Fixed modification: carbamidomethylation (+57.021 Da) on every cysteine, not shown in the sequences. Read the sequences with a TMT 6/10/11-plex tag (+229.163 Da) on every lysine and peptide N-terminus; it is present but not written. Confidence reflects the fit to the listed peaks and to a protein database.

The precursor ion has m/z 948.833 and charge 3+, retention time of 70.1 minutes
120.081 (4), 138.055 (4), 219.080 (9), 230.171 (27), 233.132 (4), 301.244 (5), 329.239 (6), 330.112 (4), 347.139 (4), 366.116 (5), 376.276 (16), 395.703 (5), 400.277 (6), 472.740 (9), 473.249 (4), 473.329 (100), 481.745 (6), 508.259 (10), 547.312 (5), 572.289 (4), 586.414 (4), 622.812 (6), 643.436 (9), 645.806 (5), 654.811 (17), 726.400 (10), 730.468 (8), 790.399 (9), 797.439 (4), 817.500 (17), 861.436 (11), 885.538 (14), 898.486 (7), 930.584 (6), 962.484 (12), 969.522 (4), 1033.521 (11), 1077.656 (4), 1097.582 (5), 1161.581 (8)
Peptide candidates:
* M[Oxidation]PRCPAGAM[Oxidation]DEGPVDLRTRPK, 90%
Explained intensity: 47%
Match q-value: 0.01
Source protein: B-cell lymphoma 3 protein homolog (Bcl3, Q9Z2F6)
Protein positions: 1-21
Protein's organism: Mus musculus
Precursor neutral mass: 2843.477 Da
Order taken from the database: M1-C4, P5-G7, A8-R17, T18-R19
Marked peaks: cleaved tag at 230.17 | int(AGAM[Oxidation]) at 347.14 | y1 at 376.28 | b4^2 at 395.70 | y2 at 473.33 | b7^2 at 508.26 | b4-CH4SO at 726.40 | y4 at 730.47 | b4 at 790.40 | y12-H2O^2 at 797.44

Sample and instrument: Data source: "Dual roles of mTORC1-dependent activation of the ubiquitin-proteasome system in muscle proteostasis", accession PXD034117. Organism(s): Mus musculus. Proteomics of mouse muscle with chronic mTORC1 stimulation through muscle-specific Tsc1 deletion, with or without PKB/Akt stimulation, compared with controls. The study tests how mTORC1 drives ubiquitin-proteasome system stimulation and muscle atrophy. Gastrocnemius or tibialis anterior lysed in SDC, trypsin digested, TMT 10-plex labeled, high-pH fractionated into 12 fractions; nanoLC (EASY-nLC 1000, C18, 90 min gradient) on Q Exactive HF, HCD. Experimental condition: material: skeletal muscle. Proteins were cut into peptides with trypsin. Source instrument: Q Exactive HF.